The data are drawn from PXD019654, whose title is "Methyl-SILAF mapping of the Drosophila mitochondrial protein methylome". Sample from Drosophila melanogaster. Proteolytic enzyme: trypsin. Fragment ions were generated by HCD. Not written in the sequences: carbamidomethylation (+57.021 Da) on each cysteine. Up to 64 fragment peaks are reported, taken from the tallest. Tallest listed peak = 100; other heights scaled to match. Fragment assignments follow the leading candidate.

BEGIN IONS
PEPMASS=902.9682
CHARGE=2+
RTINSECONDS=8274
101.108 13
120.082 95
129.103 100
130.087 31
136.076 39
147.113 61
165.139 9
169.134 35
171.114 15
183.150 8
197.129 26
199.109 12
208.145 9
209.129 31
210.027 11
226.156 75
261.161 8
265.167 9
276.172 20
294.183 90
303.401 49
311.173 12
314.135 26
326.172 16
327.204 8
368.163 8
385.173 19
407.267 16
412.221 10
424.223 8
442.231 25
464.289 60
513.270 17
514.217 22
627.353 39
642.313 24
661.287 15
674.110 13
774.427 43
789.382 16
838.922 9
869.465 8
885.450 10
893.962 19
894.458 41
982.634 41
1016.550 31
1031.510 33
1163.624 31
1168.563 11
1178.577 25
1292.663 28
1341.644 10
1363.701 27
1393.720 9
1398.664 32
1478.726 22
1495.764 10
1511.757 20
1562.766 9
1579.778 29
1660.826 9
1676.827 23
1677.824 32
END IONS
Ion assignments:
ion	m/z
y1+	147.113
y2+	294.183
y3+	407.267
y4+	464.289
y5+	627.353
y6+	774.427
y8+	1016.550
y9+	1163.624
y10+	1292.663
y11+	1363.701
y12+	1478.726
y13+	1579.778
y14+	1676.827
y14++	838.922
b2+	226.156
b3+	327.204
b4+	442.231
b5+	513.270
b6+	642.313
b7+	789.382
b9+	1031.510
b10+	1178.577
b11+	1341.644
b12+	1398.664
b13+	1511.757
y1-H2O+	129.103
y1-NH3+	130.087
y2-H2O+	276.172
b2-H2O+	208.145
b2-NH3+	209.129
b4-H2O+	424.223
a1+	101.108
p-H2O++	893.962
p-NH3++	894.458
int(GL)	171.114
int(PT)	199.109
int(FL)	261.161
int(PTD)	314.135
int(FYG)	368.163
int(PTDA)	385.173
int(PTDAE)	514.217
int(PTDAEF)	661.287
F immonium	120.082
Y immonium	136.076
y14+ isotope	1677.824
Suggested sequence: KPTDAEFLEFYGLFK
How sure: 99%
Modified residues: none
Formula: C88H125N17O24
Monoisotopic mass: 1803.9083 Da
Precursor mass error: +7.5 ppm
Bond coverage: 13 of 14
Neutral mass: 1803.922 Da